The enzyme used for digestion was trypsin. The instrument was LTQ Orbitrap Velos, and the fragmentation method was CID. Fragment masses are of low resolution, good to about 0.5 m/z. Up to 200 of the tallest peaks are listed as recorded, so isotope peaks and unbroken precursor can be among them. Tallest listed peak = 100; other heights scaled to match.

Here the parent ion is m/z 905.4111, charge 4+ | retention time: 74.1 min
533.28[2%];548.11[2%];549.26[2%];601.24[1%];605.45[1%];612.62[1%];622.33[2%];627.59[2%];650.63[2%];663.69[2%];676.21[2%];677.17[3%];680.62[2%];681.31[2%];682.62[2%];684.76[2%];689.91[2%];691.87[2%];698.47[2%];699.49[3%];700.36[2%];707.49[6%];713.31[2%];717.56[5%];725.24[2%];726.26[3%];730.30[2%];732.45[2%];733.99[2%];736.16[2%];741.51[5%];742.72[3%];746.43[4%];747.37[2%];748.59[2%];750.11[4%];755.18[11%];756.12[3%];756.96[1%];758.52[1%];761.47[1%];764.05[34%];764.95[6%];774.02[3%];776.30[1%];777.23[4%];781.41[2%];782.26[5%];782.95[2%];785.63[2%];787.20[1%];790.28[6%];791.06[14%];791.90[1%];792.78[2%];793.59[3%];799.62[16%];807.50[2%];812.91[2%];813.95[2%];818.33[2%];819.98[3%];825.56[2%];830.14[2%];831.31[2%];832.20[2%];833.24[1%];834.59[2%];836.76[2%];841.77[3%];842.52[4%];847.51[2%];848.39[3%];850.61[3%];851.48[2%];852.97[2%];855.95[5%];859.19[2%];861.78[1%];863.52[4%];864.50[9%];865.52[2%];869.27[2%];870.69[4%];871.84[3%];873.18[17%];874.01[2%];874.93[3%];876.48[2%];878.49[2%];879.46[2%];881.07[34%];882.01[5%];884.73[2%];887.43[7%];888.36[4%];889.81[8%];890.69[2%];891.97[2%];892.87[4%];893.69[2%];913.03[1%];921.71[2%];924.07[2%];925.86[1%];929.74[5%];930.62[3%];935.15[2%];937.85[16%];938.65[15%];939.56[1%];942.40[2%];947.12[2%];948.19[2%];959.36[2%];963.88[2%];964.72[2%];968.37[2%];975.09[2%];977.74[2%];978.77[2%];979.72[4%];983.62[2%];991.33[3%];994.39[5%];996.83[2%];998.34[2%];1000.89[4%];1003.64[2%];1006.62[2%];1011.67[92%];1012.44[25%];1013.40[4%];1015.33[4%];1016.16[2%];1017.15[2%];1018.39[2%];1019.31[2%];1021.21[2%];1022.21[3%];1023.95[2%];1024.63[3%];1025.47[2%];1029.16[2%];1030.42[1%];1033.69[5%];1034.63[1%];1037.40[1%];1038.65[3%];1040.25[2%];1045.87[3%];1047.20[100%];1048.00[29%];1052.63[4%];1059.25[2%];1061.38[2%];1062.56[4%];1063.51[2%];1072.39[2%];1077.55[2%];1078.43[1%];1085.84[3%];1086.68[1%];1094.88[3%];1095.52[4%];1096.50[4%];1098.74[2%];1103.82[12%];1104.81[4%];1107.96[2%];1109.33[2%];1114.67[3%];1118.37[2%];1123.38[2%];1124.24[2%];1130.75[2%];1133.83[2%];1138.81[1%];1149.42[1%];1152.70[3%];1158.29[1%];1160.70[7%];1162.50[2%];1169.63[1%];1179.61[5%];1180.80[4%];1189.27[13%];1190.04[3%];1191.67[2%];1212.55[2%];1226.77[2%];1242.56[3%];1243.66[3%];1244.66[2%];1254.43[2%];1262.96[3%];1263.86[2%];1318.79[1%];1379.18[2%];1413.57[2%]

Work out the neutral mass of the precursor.
It comes to 3617.615 Da, via (m/z − 1.00728) × 4.

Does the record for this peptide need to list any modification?
Yes, this peptide carries oxidation on M31.

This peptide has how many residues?
Residues: 32.

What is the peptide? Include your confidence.
* YYHVNADMTFGNLAFNPDDYHAAVDEVIAAM[Oxidation]K (99%)

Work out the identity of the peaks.
ion	m/z
b13^2	764.05
b14^2	799.62
b15^2	873.18
y16^2	881.07
y17^2	937.85
b8	994.39
y18^2	1011.67
y19^2	1047.20
y10	1062.56
y10+i	1063.51
b9	1095.52
y20^2	1103.82
y22^2	1189.27
b10	1242.56

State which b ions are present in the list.
b8, b9, b10, b13, b14 and b15.